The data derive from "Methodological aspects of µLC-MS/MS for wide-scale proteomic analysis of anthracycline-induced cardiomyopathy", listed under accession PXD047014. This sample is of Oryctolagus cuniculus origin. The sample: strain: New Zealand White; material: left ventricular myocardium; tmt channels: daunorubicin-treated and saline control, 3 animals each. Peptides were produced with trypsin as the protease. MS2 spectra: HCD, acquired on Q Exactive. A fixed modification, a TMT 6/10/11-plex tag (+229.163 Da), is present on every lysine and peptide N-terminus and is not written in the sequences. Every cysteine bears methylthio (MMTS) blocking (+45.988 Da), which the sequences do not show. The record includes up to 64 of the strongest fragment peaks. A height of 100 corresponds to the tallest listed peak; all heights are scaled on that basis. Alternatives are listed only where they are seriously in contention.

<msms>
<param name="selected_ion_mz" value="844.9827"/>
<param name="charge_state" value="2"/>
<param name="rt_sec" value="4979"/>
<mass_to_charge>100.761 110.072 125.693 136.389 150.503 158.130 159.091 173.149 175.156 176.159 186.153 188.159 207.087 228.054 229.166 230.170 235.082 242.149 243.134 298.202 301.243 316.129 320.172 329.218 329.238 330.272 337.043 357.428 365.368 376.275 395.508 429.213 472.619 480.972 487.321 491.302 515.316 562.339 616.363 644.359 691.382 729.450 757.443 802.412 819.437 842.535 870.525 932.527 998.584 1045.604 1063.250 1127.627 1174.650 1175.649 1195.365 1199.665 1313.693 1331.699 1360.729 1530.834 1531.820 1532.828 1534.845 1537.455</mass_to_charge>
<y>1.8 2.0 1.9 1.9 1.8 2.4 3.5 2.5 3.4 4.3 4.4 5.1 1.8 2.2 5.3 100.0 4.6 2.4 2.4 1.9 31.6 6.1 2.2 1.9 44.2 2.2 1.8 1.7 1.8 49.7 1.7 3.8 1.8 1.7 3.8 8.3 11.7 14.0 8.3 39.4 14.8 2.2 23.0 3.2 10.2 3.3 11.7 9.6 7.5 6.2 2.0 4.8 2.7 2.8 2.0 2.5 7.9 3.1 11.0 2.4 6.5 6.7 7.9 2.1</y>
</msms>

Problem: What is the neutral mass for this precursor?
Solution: Using (m/z − 1.00728) × 2, the mass is 1687.951 Da.

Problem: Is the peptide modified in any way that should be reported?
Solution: No, none to report.

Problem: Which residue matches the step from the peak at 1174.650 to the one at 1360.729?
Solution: Measured gap 186.079 versus residue mass 186.079: a match to tryptophan (W).

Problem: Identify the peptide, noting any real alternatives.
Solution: VWELLQEADK
How sure: 0.99

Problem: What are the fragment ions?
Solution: 159.091 -> immonium W; 230.170 -> cleaved tag; 242.149 -> internal LQ; 243.134 -> internal EL; 301.243 -> a(1); 316.129 -> internal WE; 329.238 -> b(1); 376.275 -> y(1); 429.213 -> internal WEL; 487.321 -> a(2); 491.302 -> y(2); 515.316 -> b(2); 562.339 -> y(3); 616.363 -> a(3); 644.359 -> b(3); 691.382 -> y(4); 729.450 -> a(4); 757.443 -> b(4); 802.412 -> y(5)-17; 819.437 -> y(5); 842.535 -> a(5); 870.525 -> b(5); 932.527 -> y(6); 998.584 -> b(6); 1045.604 -> y(7); 1127.627 -> b(7); 1174.650 -> y(8); 1175.649 -> y(8) 13C; 1313.693 -> b(9); 1360.729 -> y(9)

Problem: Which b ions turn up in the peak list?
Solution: b1, b2, b3, b4, b5, b6, b7 and b9.

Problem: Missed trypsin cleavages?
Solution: No missed sites.